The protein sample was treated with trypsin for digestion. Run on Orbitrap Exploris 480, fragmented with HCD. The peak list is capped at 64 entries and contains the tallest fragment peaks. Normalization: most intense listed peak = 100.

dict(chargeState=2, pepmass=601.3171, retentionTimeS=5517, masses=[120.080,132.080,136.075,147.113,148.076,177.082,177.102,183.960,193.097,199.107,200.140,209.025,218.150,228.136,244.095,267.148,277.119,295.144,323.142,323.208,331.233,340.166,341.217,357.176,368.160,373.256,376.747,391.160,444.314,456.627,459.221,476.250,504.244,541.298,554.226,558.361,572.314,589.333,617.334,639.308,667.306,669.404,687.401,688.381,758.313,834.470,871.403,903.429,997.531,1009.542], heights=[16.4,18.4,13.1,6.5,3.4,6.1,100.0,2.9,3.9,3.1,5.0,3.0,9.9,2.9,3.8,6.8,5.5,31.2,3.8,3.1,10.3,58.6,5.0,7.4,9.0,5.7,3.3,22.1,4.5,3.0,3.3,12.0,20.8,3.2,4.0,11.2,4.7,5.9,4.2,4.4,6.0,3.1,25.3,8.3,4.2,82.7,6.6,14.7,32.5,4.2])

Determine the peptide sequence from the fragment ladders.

The neutral mass is 1200.620 Da for the 2+ precursor at m/z 601.3171.

y ladder, starting at 19.018 for water plus a proton, read from the C-terminus:
y1 147.113: +128.095 = K
y2 218.150: +71.037 = A
y3 331.233: +113.083 = L/I
y4 444.314: +113.081 = L/I
y5 558.361: +114.047 = N
y6 687.401: +129.040 = E
y7 834.470: +147.069 = F
y8 997.531: +163.061 = Y
Last y ion to whole peptide (MH+): 204.10 = F with the terminal +57.02

Take a proton (1.007) as the start and read the b series from the N-terminus:
b(n) 368.160: +367.153 = residues not identified by this step
b(n) 758.313: +390.153 = residues not identified by this step
b(n) 871.403: +113.090 = L/I
From the final b ion to the full peptide (MH+, water subtracted): 312.21 = perhaps R + R

It matches (+57.02)-FYFENLLAK, which is 1200.618 Da by calculation. These steps cannot tell L from I.

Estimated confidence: fairly confident
Identified fragments: imm. F at 120.080, imm. Y at 136.075, y_1 at 147.113, a_1 at 177.102, y_2-18 at 200.140, y_2 at 218.150, NL internal at 228.136, FE internal at 277.119, y_3 at 331.233, a_2 at 340.166, NLL internal at 341.217, ENL internal at 357.176, b_2 at 368.160, FEN internal at 391.160, y_4 at 444.314, FENL internal at 504.244, YFEN internal at 554.226, y_5 at 558.361, y_6 at 687.401, b_5 at 758.313, y_7 at 834.470, b_6 at 871.403, y_8 at 997.531